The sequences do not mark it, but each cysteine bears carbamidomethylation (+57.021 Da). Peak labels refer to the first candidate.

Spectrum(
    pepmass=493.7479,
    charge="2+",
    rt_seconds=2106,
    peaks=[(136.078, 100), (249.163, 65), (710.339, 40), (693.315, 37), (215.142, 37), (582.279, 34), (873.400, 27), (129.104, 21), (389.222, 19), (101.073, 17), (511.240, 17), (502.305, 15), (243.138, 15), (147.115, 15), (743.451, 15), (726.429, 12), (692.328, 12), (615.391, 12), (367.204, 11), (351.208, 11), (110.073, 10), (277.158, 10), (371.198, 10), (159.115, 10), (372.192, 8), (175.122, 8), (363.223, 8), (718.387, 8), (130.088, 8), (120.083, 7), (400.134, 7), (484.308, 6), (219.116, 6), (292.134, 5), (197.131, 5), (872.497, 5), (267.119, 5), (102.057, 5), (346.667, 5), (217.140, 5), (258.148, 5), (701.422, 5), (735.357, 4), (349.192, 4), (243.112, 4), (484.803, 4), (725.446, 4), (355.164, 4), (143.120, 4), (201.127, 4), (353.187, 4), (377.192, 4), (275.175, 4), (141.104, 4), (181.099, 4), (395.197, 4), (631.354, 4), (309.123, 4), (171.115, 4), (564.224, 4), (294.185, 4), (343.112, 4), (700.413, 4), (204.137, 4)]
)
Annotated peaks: 147.115 (y(1)), 294.185 (y(2)), 351.208 (y(3)), 511.240 (y(4)), 582.279 (y(5)), 710.339 (y(6)), 873.400 (y(7)), 277.158 (b(2)), 693.315 (b(6)), 129.104 (y(1)-H2O), 130.088 (y(1)-NH3), 249.163 (a(2)), 292.134 (int. YQ), 101.073 (imm. Q), 120.083 (imm. F), 136.078 (imm. Y)
Plausible peptides:
#1 LYQACGFK: high, 99%
Elemental formula: C45H67N11O12S; Calculated mass: 985.4691 Da; Precursor mass error: +12.3 ppm; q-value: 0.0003; Neutral mass: 985.481 Da; Residues whose order the peaks leave open: none

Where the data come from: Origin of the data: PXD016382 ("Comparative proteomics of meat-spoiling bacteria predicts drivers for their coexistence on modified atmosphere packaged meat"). Experimental condition: material: bacterial cells; medium: meat simulation medium; time: exponential growth phase. The peptides come from proteins digested with trypsin. MS instrument: Q Exactive HF-X | fragmentation: HCD.